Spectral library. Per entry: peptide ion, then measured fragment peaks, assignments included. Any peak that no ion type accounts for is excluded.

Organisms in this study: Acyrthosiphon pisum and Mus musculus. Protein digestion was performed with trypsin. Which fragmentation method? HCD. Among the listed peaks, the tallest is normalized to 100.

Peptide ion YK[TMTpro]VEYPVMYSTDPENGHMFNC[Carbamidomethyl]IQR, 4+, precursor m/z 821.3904
110.071   33 [H immonium]
120.081   11 [F immonium]
136.076   100 [Y immonium]
175.119   23 [y1+]
305.215   35 [intact tag]
328.169   22 [PVM internal]
576.293   15 [y4+]
596.373   62 [b2+]
690.335   14 [y5+]
695.441   24 [b3+]
751.835   41 [y12++]
752.336   55 [y12++ isotope]
824.484   48 [b4+]
837.403   23 [y6+]
959.553   13 [a5+]
968.445   25 [y7+]
987.548   22 [b5+]
1105.506   12 [y8+]
1162.525   15 [y9+]
1276.568   11 [y10+]
1277.567   11 [y10+ isotope]
1502.663   31 [y12+]
1503.665   39 [y12+ isotope]
Estimated probability: 99%

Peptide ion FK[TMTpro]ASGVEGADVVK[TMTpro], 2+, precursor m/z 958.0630
305.214   26 [intact tag]
451.320   100 [y1+]
550.388   42 [y2+]
580.378   41 [b2+]
649.457   49 [y3+]
651.415   26 [b3+]
738.449   18 [b4+]
764.484   19 [y4+]
795.468   16 [b5+]
835.521   9 [y5+]
866.540   15 [a6+]
892.542   32 [y6+]
894.538   29 [b6+]
1021.586   20 [y7+]
1022.589   22 [y7+ isotope]
1023.580   33 [b7+]
1080.603   9 [b8+]
1081.604   11 [b8+ isotope]
1151.639   12 [b9+]
1177.677   12 [y9+]
1178.680   15 [y9+ isotope]
1264.708   12 [y10+]
1266.665   39 [b10+]
1335.745   15 [y11+]
1365.734   18 [b11+]
1464.803   15 [b12+]
Estimated probability: 99%

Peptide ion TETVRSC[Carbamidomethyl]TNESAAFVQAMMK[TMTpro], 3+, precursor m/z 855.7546
120.081   74 [F immonium]
159.077   6 [SA internal]
191.118   6 [AF-CO internal]
200.103   10 [QA internal]
203.103   11 [a2+]
219.113   6 [AF internal]
219.149   13 [FV-CO internal]
228.135   15 [VQ internal]
231.098   15 [b2+]
247.145   6 [FV internal]
299.172   7 [VQA internal]
305.215   14 [intact tag]
451.321   100 [y1+]
580.754   6 [b10-H2O++]
582.361   95 [y2+]
587.316   9 [b5+]
589.760   18 [b10++]
624.270   31 [b11-H2O++]
633.276   14 [b11++]
659.789   28 [b12-H2O++]
668.794   17 [b12++]
695.308   13 [b13-H2O++]
704.313   18 [b13++]
713.402   87 [y3+]
784.439   73 [y4+]
834.376   7 [b7+]
895.473   20 [y5-NH3+]
912.498   38 [y5+]
926.927   6 [b17++]
935.426   11 [b8+]
1011.567   14 [y6+]
1049.469   13 [b9+]
1150.518   6 [a10+]
1178.514   20 [b10+]
1265.543   9 [b11+]
1308.585   12 [a12+]
1336.583   19 [b12+]
1379.623   24 [a13+]
1407.619   56 [b13+]
1526.693   20 [a14+]
1554.687   25 [b14+]
1625.762   17 [a15+]
1653.755   12 [b15+]
Estimated probability: 99%

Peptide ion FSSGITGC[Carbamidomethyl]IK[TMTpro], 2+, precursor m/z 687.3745
120.081   57 [F immonium]
207.113   8 [a2+]
217.097   5 [b2-H2O+]
235.108   11 [b2+]
305.215   17 [intact tag]
319.107   7 [TGC[Carbamidomethyl] internal]
361.151   11 [b4-H2O+]
379.162   8 [b4+]
451.320   100 [y1+]
564.404   35 [y2+]
724.435   22 [y3+]
781.457   57 [y4+]
882.505   70 [y5+]
Estimated probability: 99%

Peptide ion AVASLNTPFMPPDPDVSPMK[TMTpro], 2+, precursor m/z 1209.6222
120.081   6 [F immonium]
143.118   9 [a2+]
171.113   13 [b2+]
213.087   6 [PD internal]
216.098   18 [NT internal]
217.134   9 [PF-CO internal]
228.134   5 [LN internal]
242.150   8 [b3+]
245.129   18 [PF internal]
284.161   4 [VSP internal]
305.214   5 [intact tag]
310.140   22 [PPD internal]
311.171   15 [b4-H2O+]
315.166   5 [SLN internal]
329.182   16 [b4+]
346.176   5 [TPF internal]
376.169   7 [PFM internal]
386.204   6 [ASLN internal]
414.271   5 [a5+]
416.215   6 [SLNT internal]
424.256   10 [b5-H2O+]
442.266   5 [b5+]
451.320   27 [y1+]
460.219   4 [NTPF internal]
522.220   19 [PPDPD internal]
556.309   4 [b6+]
582.361   4 [y2+]
621.288   11 [PPDPDV internal]
639.346   8 [b7-H2O+]
640.328   5 [b7-NH3+]
657.357   13 [b7+]
679.413   98 [y3+]
693.867   51 [y10++]
694.368   57 [y10++ isotope]
766.445   59 [y4+]
865.514   27 [y5+]
1077.594   88 [y7+]
1192.623   9 [y8+]
1289.674   16 [y9+]
1368.715   5 [y10-H2O+]
1386.726   89 [y10+]
1387.729   100 [y10+ isotope]
Estimated probability: 99%

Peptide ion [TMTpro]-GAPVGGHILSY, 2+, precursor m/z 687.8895
110.071   100 [H immonium]
136.076   8 [Y immonium]
167.093   6 [GH-CO internal]
195.088   2 [GH internal]
199.181   2 [IL-CO internal]
201.123   2 [LS internal]
223.155   3 [HI-CO internal]
227.175   1 [IL internal]
251.150   2 [HI internal]
252.109   3 [GGH internal]
269.114   3 [y2+]
305.214   6 [intact tag]
362.236   3 [b1+]
365.194   1 [GGHI internal]
405.278   2 [a2+]
431.747   1 [b7-H2O++]
433.273   16 [b2+]
440.752   75 [b7++]
448.230   2 [PVGGH internal]
497.294   11 [b8++]
530.327   1 [b3+]
553.836   3 [b9++]
561.315   2 [PVGGHI internal]
588.347   3 [b10-H2O++]
597.353   1 [b10++]
601.400   4 [a4+]
629.394   14 [b4+]
715.443   3 [a6+]
743.437   94 [b6+]
852.501   3 [a7+]
880.496   7 [b7+]
Estimated probability: 99%